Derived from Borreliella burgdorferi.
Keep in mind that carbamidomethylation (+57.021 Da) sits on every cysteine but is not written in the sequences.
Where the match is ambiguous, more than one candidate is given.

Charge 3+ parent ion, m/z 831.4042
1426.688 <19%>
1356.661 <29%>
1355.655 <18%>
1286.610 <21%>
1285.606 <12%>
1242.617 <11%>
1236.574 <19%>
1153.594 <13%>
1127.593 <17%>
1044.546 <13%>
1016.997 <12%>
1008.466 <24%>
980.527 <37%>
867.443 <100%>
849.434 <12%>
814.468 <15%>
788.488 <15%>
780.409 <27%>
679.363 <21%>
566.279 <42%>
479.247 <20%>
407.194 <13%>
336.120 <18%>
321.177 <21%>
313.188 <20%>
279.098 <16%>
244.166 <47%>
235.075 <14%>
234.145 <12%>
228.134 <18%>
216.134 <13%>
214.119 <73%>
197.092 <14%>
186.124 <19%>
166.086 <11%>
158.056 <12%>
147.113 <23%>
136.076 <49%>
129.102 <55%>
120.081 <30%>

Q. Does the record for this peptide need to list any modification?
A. Yes. Reportable: oxidation on M4.

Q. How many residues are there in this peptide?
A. The peptide is 23 residues long.

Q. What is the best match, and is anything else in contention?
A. VNVM(+15.99)GQFESKNDFISTLSSASSK
Confidence in the match: confident, 99%

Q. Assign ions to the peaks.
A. 147.113 y1 +K, 234.145 y2 +S, 321.177 y3 +S, 479.247 y5 +SA, 566.279 y6 +S, 679.363 y7 +L, 780.409 y8 +T, 867.443 y9 +S, 980.527 y10 +I, 1127.593 y11 +F, 1242.617 y12 +D, 1356.661 y13 +N, 1016.997 y19++, 214.119 b2 +VN, 313.188 b3 +V, 129.102 y1-H2O, 216.134 y2-H2O, 849.434 y9-H2O, 197.092 b2-NH3, 186.124 a2, 120.081 Imm-F

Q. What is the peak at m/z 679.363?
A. m/z 679.363 = y7; the last 7 residues (LSSASSK), charge 1+.

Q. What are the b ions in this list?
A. b2 and b3.

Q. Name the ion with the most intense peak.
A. m/z 867.443 = y9; the last 9 residues (STLSSASSK), charge 1+.

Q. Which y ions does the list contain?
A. y1, y2, y3, y5, y6, y7, y8, y9, y10, y11, y12, y13 and y19.